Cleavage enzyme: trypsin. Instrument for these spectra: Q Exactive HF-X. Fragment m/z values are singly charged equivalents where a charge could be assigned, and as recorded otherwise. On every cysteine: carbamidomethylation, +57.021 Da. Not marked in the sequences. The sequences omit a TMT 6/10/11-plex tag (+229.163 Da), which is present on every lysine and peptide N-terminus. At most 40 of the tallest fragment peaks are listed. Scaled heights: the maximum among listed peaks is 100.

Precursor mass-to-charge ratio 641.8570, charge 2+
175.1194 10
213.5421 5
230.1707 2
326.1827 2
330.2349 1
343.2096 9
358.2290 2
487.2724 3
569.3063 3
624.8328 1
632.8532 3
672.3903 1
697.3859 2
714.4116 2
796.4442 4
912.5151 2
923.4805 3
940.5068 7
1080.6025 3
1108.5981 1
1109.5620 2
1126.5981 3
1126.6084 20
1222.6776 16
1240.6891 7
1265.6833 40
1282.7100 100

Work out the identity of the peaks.
| m/z | ion |
|---|---|
| 175.1194 | y1 +R |
| 343.2096 | y3 +PA |
| 569.3063 | y5 +PE |
| 796.4442 | y7 +AR |
| 358.2290 | b1 +Q |
| 487.2724 | b2 +E |
| 714.4116 | b4 +AR |
| 940.5068 | b6 +PE |
| 1108.5981 | b8 +PA |
| 326.1827 | y3-NH3 |
| 697.3859 | b4-NH3 |
| 923.4805 | b6-NH3 |
| 330.2349 | a1 |
| 912.5151 | a6 |
| 1080.6025 | a8 |
| 632.8532 | precursor-H2O 2+ |
| 1282.7100 | precursor |
| 230.1707 | intact tag |

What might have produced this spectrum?
1. QEARPEPAR, confident, 99%

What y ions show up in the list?
y1, y3, y5 and y7.

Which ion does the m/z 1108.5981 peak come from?
m/z 1108.5981 corresponds to b8, i.e. the first 8 residues (QEARPEPA), charge 1+.

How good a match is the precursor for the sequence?
+0.2 ppm, based on a calculated m/z of 641.8569.

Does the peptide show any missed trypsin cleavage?
Missed cleavages: none.